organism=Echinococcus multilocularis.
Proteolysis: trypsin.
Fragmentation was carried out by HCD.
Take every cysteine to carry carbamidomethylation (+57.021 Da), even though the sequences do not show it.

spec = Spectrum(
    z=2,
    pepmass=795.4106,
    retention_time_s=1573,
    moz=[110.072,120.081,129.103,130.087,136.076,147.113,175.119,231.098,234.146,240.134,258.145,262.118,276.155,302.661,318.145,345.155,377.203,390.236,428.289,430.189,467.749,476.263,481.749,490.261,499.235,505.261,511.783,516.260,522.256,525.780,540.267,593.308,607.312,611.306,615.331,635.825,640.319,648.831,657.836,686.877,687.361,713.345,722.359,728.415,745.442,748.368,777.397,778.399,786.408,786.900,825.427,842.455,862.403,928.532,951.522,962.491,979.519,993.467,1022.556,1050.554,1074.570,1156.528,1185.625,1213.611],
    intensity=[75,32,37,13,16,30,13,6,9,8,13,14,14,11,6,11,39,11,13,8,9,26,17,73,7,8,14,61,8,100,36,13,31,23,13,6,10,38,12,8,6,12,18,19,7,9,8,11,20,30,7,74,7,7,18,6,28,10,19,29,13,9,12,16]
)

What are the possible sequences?
RMIDVLNHAYTEK
Confidence: very high, 99%
Other contenders: none in contention

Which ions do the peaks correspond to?
b9^2 525.78; imm(H) 110.07; b7 842.46; b8^2 490.26; b4 516.26; y3 377.20; b11-H2O^2 648.83; y1-H2O 129.10; y4 540.27; b10^2 607.31; p-NH3^2 786.90; y1 147.11; b9 1050.55; b8 979.52; y5 611.31; p-H2O^2 786.41; a9 1022.56; b6 728.42; a8 951.52; b12^2 722.36; b8-NH3^2 481.75; b10 1213.61; imm(Y) 136.08; y2 276.16; y2-H2O 258.15; y1-NH3 130.09; b5 615.33; y9 1074.57; b12-H2O^2 713.35; a10 1185.63; b11^2 657.84; y6 748.37; y4-H2O 522.26; b7-NH3 825.43; y7 862.40; b4-NH3 499.24; b8-NH3 962.49; internal-TE 231.10